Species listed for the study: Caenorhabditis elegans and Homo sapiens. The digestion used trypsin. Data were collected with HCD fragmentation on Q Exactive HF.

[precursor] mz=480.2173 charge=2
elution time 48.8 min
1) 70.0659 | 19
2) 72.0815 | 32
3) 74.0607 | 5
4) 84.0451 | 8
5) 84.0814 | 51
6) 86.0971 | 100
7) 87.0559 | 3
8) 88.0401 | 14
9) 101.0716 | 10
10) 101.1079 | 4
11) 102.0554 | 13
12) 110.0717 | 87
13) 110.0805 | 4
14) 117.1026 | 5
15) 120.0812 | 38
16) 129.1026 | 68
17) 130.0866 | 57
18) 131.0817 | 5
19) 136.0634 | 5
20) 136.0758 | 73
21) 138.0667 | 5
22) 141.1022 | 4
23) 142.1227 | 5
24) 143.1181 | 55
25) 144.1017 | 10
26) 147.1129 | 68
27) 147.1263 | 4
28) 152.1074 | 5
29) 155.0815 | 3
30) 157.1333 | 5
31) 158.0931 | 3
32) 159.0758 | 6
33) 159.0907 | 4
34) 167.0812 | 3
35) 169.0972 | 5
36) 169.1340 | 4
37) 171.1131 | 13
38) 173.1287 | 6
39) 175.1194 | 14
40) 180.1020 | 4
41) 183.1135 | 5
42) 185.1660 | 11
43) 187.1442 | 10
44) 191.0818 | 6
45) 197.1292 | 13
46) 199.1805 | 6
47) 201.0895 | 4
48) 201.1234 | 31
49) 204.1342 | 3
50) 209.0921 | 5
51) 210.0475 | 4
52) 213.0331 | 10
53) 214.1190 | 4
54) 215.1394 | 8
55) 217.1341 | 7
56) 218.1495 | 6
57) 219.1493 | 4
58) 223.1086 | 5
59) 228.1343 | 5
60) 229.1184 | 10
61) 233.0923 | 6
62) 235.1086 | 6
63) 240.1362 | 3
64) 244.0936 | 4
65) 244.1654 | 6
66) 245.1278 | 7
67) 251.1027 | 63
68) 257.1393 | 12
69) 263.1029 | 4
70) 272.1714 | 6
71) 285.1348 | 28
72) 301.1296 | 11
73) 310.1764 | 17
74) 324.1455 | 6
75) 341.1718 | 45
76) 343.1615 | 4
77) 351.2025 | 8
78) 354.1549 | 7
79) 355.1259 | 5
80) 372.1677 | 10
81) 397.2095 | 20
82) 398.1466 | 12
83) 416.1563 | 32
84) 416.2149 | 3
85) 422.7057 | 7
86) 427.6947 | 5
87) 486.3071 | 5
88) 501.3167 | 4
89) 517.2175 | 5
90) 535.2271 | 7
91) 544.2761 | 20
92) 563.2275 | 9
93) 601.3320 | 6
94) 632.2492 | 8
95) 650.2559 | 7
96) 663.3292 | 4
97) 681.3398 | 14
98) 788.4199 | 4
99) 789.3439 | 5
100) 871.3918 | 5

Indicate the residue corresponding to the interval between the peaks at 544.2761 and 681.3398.
The observed gap, 137.0637, agrees with the residue mass of histidine (H), 137.0589.

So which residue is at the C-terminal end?
The residue is lysine (K).

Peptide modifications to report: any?
Nope.

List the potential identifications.
  DYHFSYK (99%)

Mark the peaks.
110.0717 Imm-H, 136.0758 Imm-Y, 129.1026 y1-H2O, 147.1129 y1, 251.1027 a2, 130.0866 y1-NH3, 84.0814 Imm-K-NH3, 341.1718 y5^2, 120.0812 Imm-F, 416.1563 b3, 285.1348 int(HF), 544.2761 y4, 397.2095 y3, 310.1764 y2, 681.3398 y5, 88.0401 a1, 398.1466 b3-H2O, 257.1393 int(HF-CO), 301.1296 int(YH), 372.1677 int(HFS), 563.2275 b4, 632.2492 b5-H2O, 354.1549 int(HFS-H2O), 535.2271 a4, 650.2559 b5, 422.7057 y6^2, 235.1086 int(FS), 101.1079 Imm-K, 663.3292 y5-H2O

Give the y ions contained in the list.
y1, y2, y3, y4, y5 and y6.

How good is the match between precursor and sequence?
From the calculated m/z, 480.2165, an error of +1.6 ppm follows.

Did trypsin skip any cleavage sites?
No missed sites.